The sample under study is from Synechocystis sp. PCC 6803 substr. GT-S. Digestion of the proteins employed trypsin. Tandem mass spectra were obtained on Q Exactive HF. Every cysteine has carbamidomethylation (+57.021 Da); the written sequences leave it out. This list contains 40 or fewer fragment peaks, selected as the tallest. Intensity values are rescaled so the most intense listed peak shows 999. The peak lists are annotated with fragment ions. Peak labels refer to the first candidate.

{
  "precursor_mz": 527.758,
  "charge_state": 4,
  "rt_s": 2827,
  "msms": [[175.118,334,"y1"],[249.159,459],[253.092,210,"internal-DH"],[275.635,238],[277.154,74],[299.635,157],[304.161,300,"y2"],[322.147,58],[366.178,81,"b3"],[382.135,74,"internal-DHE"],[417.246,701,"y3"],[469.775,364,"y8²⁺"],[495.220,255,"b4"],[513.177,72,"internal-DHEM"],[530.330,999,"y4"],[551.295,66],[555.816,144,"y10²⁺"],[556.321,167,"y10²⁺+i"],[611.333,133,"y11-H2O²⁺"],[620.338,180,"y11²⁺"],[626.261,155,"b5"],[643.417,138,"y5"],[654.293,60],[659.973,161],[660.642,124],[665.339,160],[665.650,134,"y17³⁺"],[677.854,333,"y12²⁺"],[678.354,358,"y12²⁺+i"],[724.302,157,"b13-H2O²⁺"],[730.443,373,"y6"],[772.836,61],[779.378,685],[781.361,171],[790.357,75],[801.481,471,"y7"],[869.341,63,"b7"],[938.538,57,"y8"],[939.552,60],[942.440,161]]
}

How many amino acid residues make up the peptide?
18 amino acid residues.

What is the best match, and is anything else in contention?
IDHEMQDETAHASLLIER
Estimated confidence: 99%

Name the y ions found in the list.
y1, y2, y3, y4, y5, y6, y7, y8, y10, y11, y12 and y17.

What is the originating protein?
Bacterial ferritin (bfrA, P24602), residues 44 to 61.